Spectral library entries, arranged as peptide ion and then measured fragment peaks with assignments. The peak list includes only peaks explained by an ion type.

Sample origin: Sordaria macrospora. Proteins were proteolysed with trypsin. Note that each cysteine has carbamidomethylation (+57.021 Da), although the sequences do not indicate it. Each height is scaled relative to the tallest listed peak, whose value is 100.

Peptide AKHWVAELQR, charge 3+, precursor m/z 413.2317
86.10 (57) = imm(L/I);
101.07 (3) = imm(Q);
102.06 (5) = imm(E);
110.07 (28) = imm(H);
112.09 (3) = imm(R-NH3);
143.12 (3) = internal VA-CO;
159.09 (44) = imm(W);
171.11 (5) = internal VA;
173.09 (4) = internal AE-CO;
175.12 (22) = y1;
200.14 (3) = b2;
201.09 (4) = internal AE;
242.15 (3) = internal LQ;
286.15 (15) = y2-NH3;
296.15 (3) = internal HW-CO;
303.18 (22) = y2;
319.19 (5) = b3-H2O;
324.14 (15) = internal HW;
337.20 (5) = b3;
416.26 (55) = y3;
523.28 (19) = b4;
527.29 (16) = y4-H2O;
545.31 (47) = y4;
616.34 (100) = y5;
715.40 (9) = y6
Conf.: firm